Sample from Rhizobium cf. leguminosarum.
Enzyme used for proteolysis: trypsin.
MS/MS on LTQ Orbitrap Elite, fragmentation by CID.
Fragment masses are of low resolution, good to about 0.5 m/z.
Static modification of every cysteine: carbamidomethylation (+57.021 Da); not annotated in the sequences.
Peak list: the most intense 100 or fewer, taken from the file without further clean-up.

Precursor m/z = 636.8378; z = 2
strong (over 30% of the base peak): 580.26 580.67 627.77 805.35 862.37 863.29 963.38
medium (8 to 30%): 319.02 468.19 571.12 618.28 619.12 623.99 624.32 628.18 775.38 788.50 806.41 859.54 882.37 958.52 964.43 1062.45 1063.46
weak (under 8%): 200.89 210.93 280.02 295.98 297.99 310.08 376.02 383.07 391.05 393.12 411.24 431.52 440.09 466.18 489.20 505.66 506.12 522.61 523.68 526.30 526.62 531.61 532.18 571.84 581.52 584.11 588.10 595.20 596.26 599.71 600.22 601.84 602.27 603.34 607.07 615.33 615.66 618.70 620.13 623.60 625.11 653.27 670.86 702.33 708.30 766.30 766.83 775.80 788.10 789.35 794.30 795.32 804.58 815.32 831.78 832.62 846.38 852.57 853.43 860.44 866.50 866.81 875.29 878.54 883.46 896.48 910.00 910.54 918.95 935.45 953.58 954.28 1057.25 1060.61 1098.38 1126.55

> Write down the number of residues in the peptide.
It contains 12 residues.

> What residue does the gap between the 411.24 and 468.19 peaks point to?
Peak-to-peak difference 56.95; matches glycine (G), residue mass 57.02.

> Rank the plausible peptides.
LPVTGPMADMLK
Estimated probability: 99%

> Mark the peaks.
[(310.08, "b3"), (393.12, "b4-H2O"), (411.24, "b4"), (468.19, "b5"), (489.20, "y4-NH3"), (506.12, "y4"), (580.26, "y11++"), (627.77, "prec-H2O++"), (708.30, "y6"), (805.35, "y7"), (806.41, "y7 isotope"), (862.37, "y8"), (863.29, "y8 isotope"), (882.37, "b9"), (883.46, "b9 isotope"), (963.38, "y9"), (964.43, "y9 isotope"), (1062.45, "y10"), (1063.46, "y10 isotope"), (1126.55, "b11")]

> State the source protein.
Peptidyl-tRNA hydrolase (pth, A0A179BS11, Rhizobium leguminosarum), residues 224 to 235; it is shared, with other genes numbering 1.